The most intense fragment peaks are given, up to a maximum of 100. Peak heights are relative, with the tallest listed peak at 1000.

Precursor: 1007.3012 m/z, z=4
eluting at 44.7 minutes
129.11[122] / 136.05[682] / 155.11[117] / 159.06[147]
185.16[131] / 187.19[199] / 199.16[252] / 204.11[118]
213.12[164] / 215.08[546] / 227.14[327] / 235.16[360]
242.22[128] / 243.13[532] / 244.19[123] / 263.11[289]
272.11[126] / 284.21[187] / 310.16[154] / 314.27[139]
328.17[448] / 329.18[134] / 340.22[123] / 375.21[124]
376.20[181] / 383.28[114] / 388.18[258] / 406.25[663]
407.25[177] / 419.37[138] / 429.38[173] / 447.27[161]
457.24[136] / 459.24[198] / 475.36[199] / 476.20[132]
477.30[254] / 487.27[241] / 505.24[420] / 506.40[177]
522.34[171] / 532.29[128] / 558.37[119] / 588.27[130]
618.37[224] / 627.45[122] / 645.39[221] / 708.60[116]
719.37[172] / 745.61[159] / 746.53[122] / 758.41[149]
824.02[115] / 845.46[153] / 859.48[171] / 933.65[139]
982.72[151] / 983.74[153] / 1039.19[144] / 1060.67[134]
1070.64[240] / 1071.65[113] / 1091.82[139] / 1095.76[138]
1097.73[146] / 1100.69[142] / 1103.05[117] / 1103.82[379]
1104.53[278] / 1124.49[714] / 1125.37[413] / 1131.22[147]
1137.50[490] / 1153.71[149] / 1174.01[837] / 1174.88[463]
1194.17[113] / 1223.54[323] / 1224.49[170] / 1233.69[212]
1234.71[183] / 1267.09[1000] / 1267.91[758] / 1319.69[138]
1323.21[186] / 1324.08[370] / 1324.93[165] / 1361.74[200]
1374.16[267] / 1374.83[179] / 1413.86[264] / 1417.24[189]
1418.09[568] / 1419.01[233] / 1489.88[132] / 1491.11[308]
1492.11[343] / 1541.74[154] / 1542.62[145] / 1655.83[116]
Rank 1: EIYVITPETFSTISVVGLIVYVIKKYGASFGEFIDK 99%
Molecular formula: C193H297N39O54
Matched intensity: 44%
Backbone bonds with an ion: 23 of 35
Taxon: Mus musculus
Precursor neutral mass: 4025.176 Da
Matched peaks:
- y1-H2O, 129.11
- immonium Y, 136.05
- a2, 215.08
- b2, 243.13
- y3, 375.21
- b3-H2O, 388.18
- b3, 406.25
- b3 13C, 407.25
- a4, 477.30
- b4-H2O, 487.27
- b4, 505.24
- b4 13C, 506.40
- y4, 522.34
- b5, 618.37
- b6, 719.37
- y13^2+, 745.61
- y17^2+, 982.72
- y18^2+, 1039.19
- y10, 1070.64
- y10 13C, 1071.65
- y19^2+, 1095.76
- y20^2+, 1124.49
- y21^2+, 1174.01
- y22^2+, 1223.54
- y11, 1233.69
- y11 13C, 1234.71
- y23^2+, 1267.09
- y24^2+, 1323.21
- y12, 1361.74
- y25^2+, 1374.16
- y26^2+, 1417.24
- y13, 1489.88
- y27^2+, 1491.11
- y28^2+, 1541.74

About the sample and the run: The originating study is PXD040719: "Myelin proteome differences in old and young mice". The origin of the sample is Mus musculus. Sample details: strain: C57BL/6J; material: sciatic nerve myelin fraction (pooled nerves); extract: myelin isolated by sucrose gradient ultracentrifugation. The digest was prepared with trypsin. MS/MS on Orbitrap Fusion Lumos, fragmentation by HCD. Fragments were measured at unit resolution, so match them within 0.5 m/z.